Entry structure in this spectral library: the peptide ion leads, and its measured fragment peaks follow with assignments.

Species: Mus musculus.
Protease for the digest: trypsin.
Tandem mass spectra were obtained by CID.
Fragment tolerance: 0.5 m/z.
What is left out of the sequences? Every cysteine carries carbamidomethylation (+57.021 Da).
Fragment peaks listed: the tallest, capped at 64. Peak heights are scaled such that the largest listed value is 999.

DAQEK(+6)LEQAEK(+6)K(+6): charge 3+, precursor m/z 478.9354
[
m/z 159.1: 148 = a2
m/z 175.1: 366
m/z 187.2: 210 = b2
m/z 226.2: 75
m/z 242.2: 153
m/z 243.3: 477
m/z 274.2: 185
m/z 286.1: 94
m/z 287.3: 202 = y2
m/z 299.2: 89
m/z 308.3: 82
m/z 311.2: 124
m/z 315.1: 75 = b3
m/z 329.1: 343
m/z 341.2: 76
m/z 355.2: 70
m/z 356.1: 72
m/z 357.3: 74
m/z 358.5: 92
m/z 371.4: 86
m/z 373.2: 241
m/z 386.8: 123
m/z 411.1: 147
m/z 421.4: 93
m/z 422.2: 83
m/z 425.2: 97
m/z 426.1: 82
m/z 427.0: 72
m/z 429.4: 87 = y7++
m/z 440.3: 167
m/z 444.2: 361 = b4
m/z 447.4: 80
m/z 454.2: 164
m/z 457.3: 71
m/z 461.1: 184
m/z 462.1: 91
m/z 467.2: 246
m/z 468.2: 269
m/z 469.1: 102
m/z 470.2: 474
m/z 471.0: 146
m/z 472.2: 761
m/z 473.3: 378
m/z 485.3: 999
m/z 486.2: 287
m/z 487.2: 104
m/z 551.9: 79 = y9-H2O++
m/z 560.9: 229 = y9++
m/z 574.9: 80 = b10++
m/z 587.4: 72
m/z 598.2: 98
m/z 615.2: 76 = y5
m/z 616.3: 338
m/z 617.1: 108
m/z 624.9: 325 = y10++
m/z 625.9: 117
m/z 671.5: 88
m/z 672.6: 135
m/z 679.3: 78
m/z 685.3: 182
m/z 691.4: 71 = b6
m/z 696.2: 68
m/z 715.3: 418
m/z 716.3: 238
]
P(correct): 99%